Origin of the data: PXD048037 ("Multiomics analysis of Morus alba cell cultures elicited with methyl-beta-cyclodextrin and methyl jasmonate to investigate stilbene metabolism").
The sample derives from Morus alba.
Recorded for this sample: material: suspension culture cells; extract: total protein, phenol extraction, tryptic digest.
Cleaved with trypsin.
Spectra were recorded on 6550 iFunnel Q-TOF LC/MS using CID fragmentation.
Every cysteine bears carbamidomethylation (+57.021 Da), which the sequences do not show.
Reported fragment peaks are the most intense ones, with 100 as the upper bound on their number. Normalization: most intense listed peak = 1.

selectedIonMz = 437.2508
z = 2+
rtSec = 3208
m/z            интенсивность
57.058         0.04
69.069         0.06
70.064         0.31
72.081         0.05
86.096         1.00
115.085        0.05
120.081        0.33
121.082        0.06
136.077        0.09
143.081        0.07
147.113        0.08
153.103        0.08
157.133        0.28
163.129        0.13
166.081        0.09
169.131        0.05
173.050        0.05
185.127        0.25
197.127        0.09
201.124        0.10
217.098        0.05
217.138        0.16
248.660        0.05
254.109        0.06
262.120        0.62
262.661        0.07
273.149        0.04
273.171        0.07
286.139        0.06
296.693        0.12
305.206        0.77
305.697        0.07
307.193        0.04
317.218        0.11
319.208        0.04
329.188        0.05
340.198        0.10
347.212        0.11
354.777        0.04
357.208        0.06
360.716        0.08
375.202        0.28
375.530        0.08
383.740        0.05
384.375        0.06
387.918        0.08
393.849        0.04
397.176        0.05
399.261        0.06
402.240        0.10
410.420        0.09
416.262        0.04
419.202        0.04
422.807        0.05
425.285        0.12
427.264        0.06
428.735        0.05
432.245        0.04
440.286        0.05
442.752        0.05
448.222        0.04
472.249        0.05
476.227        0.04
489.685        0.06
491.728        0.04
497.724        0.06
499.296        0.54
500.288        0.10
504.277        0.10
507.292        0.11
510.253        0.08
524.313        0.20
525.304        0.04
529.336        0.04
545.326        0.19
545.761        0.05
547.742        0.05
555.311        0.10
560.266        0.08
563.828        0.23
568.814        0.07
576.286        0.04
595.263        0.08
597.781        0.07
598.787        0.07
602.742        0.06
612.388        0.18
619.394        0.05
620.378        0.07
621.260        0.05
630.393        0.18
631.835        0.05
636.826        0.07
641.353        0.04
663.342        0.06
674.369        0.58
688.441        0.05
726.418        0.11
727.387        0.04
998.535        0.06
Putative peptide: FNIPAGVR, 60%
Peak assignments:
| m/z | ion |
|---|---|
| 70.064 | Imm-P |
| 72.081 | Imm-V |
| 86.096 | Imm-L/I |
| 120.081 | Imm-F |
| 262.120 | b2 |
| 347.212 | a3 |
| 375.202 | b3 |
| 402.240 | y4 |
| 428.735 | p-NH3++ |
| 472.249 | b4 |
| 499.296 | y5 |
| 612.388 | y6 |
| 726.418 | y7 |